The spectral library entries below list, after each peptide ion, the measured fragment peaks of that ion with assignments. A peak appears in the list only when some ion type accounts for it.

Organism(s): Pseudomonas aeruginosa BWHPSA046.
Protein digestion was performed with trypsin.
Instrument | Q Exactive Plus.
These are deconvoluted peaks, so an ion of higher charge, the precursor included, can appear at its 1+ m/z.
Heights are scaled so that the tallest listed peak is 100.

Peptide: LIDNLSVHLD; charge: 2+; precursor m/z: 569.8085
86.097,100 (immonium L/I); 87.056,3 (immonium N);
88.040,1 (immonium D); 110.072,10 (immonium H);
173.128,1 (internal LS-CO); 183.113,2 (internal LS-H2O);
199.180,65 (a(2)); 201.124,2 (internal LS);
223.155,2 (internal HL-CO); 227.175,12 (b(2));
229.118,2 (y(2)-H2O); 230.077,4 (internal DN);
237.135,3 (internal VH); 247.129,2 (y(2));
251.150,5 (internal HL); 306.155,1 (internal SVH-H2O);
324.165,5 (internal SVH); 342.201,3 (b(3));
343.161,5 (internal IDN); 350.218,1 (internal VHL);
384.187,31 (y(3)); 430.195,1 (internal DNLS);
437.249,4 (internal LSVH); 439.216,2 (b(4)-NH3);
456.246,2 (b(4)); 483.258,5 (y(4));
683.371,5 (y(6)); 779.401,11 (y(7)-H2O);
797.414,7 (y(7)); 892.485,1 (b(8));
894.427,2 (y(8)-H2O); 895.414,4 (y(8)-NH3);
912.440,37 (y(8)); 1025.525,4 (y(9))
Match confidence: 0.99